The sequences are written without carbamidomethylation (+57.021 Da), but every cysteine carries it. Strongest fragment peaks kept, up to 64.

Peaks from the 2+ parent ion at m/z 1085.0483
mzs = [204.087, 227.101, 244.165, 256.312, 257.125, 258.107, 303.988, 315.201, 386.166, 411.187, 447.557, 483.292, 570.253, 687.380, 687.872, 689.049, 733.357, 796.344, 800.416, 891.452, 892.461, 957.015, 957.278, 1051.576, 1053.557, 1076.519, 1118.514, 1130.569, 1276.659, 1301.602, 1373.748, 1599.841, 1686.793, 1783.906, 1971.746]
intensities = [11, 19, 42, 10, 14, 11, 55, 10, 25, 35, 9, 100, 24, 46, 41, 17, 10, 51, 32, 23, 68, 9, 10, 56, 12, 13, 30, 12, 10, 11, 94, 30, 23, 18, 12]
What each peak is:
244.165,y(2) +PK
315.201,y(3) +A
483.292,y(5) +PA
1051.576,y(11)
1373.748,y(14) +PPQ
687.380,y(14)^2+
1599.841,y(16) +PE
800.416,y(16)^2+
1783.906,y(18) +PS
892.461,y(18)^2+
257.125,b(3) +AGQ
386.166,b(4) +E
570.253,b(6) +PS
796.344,b(8) +PE
1118.514,b(11) +PPQ
1686.793,b(17)
1076.519,parent-17^2+
227.101,internal EP
258.107,internal QE
411.187,internal EPSP
Peptide call: AGQEPSPEPPQPGTDVVPAAPK (90%)
Modifications: none
Formula: C95H149N25O33
Theoretical neutral mass: 2168.0750 Da
Mass error: +3.3 ppm
Matched intensity: 75%
Species: Bos taurus
Neutral mass: 2168.082 Da
Order not fixed by the main ion series: A1-Q3, P5-S6, P7-E8, P9-Q11, P12-V17, P18-A19, P21-K22

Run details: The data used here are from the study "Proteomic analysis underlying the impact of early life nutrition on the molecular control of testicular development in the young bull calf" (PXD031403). The sample is from Bos taurus. The protease used was trypsin. These are HCD spectra acquired on Q Exactive.